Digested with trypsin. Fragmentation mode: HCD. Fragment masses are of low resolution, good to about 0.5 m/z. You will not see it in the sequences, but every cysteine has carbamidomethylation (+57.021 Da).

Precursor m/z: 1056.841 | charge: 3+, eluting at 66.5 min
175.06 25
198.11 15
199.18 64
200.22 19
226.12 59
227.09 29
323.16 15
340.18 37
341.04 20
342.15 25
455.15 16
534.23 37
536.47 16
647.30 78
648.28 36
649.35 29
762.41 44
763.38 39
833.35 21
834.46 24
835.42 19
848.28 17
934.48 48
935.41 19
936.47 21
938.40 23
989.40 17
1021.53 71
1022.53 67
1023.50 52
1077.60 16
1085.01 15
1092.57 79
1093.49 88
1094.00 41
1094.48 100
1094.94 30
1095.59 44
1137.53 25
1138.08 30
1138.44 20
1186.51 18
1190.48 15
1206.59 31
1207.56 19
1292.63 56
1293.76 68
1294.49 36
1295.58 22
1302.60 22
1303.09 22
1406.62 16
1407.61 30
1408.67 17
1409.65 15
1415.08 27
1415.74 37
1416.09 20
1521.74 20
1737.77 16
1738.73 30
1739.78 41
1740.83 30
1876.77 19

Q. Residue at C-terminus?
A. Arginine (R)

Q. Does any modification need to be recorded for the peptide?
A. None.

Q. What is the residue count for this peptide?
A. A total of 29 residues.

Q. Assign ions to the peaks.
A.
1093.49,y20++
1092.57,y10+
647.30,y5+
1021.53,y9+
199.18,a2+
1292.63,y12+
934.48,y8+
762.41,y6+
534.23,y4+
648.28,y5+ isotope
1407.61,y13+
175.06,y1+
1137.53,y21++
342.15,b3+
938.40,y17++
833.35,y7+
1876.77,b17+
935.41,y8+ isotope
1408.67,y13+ isotope
1737.77,y16+
1085.01,y20-NH3++ or y20-H2O++

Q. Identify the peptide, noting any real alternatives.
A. LLDPQNTNSPLTHGCLDSLASTADICQAR
Probability correct: 0.99

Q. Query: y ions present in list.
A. y1, y4, y5, y6, y7, y8, y9, y10, y12, y13, y16, y17, y20 and y21.

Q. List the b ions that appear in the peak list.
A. b3 and b17.